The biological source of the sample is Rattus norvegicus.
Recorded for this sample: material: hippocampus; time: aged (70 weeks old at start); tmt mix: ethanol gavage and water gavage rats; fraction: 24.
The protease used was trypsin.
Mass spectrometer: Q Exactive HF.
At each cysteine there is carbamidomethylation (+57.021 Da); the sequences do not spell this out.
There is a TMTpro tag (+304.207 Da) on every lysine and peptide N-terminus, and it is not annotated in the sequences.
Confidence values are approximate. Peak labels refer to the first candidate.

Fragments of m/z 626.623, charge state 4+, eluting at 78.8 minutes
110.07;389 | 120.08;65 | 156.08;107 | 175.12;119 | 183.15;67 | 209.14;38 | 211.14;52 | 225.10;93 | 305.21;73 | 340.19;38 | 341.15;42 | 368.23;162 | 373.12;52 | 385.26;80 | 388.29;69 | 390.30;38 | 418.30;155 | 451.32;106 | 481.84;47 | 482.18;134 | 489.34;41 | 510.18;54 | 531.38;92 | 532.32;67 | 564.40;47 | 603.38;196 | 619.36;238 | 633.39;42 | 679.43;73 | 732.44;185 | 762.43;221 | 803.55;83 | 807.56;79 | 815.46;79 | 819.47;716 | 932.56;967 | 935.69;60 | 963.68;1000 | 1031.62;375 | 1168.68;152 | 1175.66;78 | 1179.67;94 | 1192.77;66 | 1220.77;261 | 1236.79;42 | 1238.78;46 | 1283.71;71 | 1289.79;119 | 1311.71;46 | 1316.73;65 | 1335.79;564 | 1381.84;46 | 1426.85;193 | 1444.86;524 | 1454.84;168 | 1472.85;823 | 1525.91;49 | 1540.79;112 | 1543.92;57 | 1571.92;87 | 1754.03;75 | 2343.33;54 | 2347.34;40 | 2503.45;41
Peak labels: 963.68 [b3], 932.56 [y8], 1472.85 [b7], 819.47 [y7], 1335.79 [b6], 1444.86 [a7], 110.07 [imm H], 1031.62 [y9], 1220.77 [b5], 619.36 [y5], 732.44 [y6], 1454.84 [b7-H2O], 368.23 [y3-NH3], 418.30 [b1], 1168.68 [y10], 175.12 [y1], 1540.79 [y13], 531.38 [b2], 1571.92 [b8], 385.26 [y3], 1754.03 [b10-H2O], 305.21 [tag ion], 1283.71 [y11], 532.32 [y4], 183.15 [int PI-CO], 1192.77 [a5], 120.08 [imm F], 935.69 [a3], 1543.92 [a8], 510.18 [int PCN[+0.9840]H], 373.12 [int PCN[+0.9840]], 211.14 [int PI], 2503.45 [p], 390.30 [a1]
Potential peptides:
* IIKPCN[+0.9840]HVLSLSFPIR, 99%
Elemental formula: C103[13C]14H193N25[15N]4O28S
Calculated monoisotopic mass: 2502.4642 Da
Share of listed intensity explained: 77%
Bonds covered: 13 of 15
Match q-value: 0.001
Source protein: Glutamate dehydrogenase 1, mitochondrial (Glud1, P10860)
Taxon: Rattus norvegicus
Precursor neutral mass: 2502.463 Da